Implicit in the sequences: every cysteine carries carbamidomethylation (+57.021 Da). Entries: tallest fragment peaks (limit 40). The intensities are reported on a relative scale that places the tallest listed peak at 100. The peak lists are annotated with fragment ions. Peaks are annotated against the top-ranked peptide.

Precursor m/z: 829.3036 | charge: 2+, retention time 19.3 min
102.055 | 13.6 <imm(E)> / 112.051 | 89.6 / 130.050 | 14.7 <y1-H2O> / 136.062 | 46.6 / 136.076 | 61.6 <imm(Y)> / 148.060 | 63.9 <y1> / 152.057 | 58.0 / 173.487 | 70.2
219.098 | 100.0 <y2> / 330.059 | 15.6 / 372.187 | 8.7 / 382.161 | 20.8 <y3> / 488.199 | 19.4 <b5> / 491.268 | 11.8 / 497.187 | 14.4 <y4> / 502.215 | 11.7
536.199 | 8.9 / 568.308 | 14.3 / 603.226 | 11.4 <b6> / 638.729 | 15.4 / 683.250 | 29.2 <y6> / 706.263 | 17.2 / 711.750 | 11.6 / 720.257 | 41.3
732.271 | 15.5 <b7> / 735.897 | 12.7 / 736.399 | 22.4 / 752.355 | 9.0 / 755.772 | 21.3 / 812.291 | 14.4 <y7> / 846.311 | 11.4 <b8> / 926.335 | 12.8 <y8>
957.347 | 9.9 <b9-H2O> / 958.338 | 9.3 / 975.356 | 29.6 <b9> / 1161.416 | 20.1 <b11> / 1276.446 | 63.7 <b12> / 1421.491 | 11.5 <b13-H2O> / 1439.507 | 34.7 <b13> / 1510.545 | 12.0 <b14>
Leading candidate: SVDGEDENEGEDYAE
Conf.: near certain, 99%
Other contenders: none in contention
Mods: none
Calculated mass: 1656.5911 Da
Intensity explained: 54%
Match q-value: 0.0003
Protein match: Eukaryotic translation initiation factor 4B (EIF4B, P23588)
Position in protein: 597-611
Taxon: Homo sapiens
Observed mass: 1656.593 Da
Cleavage: one end was not made by the enzyme
Order not shown by the fragments: S1-E5, G10-E11

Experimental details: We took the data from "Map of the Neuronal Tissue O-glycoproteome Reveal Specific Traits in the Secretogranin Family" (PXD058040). Sample from Homo sapiens. Sample details: strain: SH-SY5Y; material: conditioned culture medium (secretome); genotype: wild type; medium: serum-free RPMI. The peptides come from proteins digested with trypsin. Fragment spectra were generated by HCD and measured on Orbitrap Fusion.